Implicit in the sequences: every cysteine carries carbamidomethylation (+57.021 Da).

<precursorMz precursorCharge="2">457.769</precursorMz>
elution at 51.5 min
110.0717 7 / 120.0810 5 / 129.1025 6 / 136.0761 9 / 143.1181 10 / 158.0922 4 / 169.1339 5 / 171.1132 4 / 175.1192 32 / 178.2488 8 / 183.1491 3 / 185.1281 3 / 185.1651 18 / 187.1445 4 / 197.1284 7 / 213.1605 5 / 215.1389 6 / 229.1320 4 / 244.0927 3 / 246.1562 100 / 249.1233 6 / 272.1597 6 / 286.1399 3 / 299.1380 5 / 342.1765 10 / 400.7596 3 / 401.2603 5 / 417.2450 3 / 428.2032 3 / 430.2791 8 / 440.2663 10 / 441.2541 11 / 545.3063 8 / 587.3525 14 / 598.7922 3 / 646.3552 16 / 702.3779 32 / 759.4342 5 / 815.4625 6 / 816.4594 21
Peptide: VLN[Deamidated]GILER (prob. 99%)
Calculated monoisotopic mass: 913.5233 Da
Explained intensity: 28%
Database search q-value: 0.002
Measured neutral mass: 913.523 Da
Residues whose order the peaks leave open: G4-I5, L6-E7
Peak assignments: y1-NH3 at 158.0922, y1 at 175.1192, a2 at 185.1651, b2 at 213.1605, int. LN[Deamidated]G at 286.1399, y3 at 417.2450, y5 at 587.3525, y6 at 702.3779, y7 at 815.4625

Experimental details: organism=Moorella thermoacetica ATCC 39073. Conditions of this sample: strain: ATCC 39073. Digestion of the proteins employed trypsin. Instrument and fragmentation method: Orbitrap Fusion Lumos, HCD.